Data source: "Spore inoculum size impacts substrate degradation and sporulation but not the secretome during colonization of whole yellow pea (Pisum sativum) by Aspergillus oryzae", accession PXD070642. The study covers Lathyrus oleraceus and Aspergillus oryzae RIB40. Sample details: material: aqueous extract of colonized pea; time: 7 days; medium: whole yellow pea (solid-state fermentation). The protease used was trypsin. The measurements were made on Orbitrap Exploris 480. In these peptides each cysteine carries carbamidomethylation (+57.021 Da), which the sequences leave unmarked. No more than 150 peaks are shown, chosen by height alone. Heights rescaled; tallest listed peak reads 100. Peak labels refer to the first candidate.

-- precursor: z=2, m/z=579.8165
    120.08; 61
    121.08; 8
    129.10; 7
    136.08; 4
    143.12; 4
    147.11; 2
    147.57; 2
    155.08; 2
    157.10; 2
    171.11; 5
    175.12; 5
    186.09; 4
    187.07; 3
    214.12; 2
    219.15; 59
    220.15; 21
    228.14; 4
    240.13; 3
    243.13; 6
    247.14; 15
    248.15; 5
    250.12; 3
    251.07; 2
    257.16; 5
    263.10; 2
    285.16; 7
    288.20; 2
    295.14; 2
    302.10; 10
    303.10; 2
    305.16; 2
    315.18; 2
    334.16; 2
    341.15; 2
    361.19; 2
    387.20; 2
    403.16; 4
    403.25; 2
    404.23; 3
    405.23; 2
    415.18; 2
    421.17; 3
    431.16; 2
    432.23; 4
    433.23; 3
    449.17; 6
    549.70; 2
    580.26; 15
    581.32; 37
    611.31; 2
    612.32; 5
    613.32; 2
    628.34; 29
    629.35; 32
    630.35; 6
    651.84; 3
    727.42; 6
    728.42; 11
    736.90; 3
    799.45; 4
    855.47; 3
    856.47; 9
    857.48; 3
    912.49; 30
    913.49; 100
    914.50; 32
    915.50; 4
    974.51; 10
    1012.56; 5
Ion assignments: 175.12 -> y1+, 288.20 -> y2+, 727.42 -> y6+, 855.47 -> y8+, 912.49 -> y9+, 247.14 -> b2+, 361.19 -> b4+, 432.23 -> b5+, 628.34 -> b7+, 611.31 -> y5-NH3+, 219.15 -> a2+, 404.23 -> a5+, 129.10 -> int(VG-CO), 143.12 -> int(AV-CO), 157.10 -> int(VG), 171.11 -> int(AV), 186.09 -> int(GGA), 214.12 -> int(VGG), 228.14 -> int(NL), 285.16 -> int(VGGA), 341.15 -> int(PEN), 120.08 -> imm F, 121.08 -> imm F 13C, 220.15 -> a2+ 13C, 248.15 -> b2+ 13C
Ranking:
1) FVGGAVPENLR (0.99)
Modified residues: none | Matched intensity: 44% | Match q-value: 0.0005 | Protein match: Acid phosphatase (AO090011000300, Q2U0U6) | Position in protein: 266-276 | Precursor neutral mass: 1157.618 Da | Specificity: one end was not made by the enzyme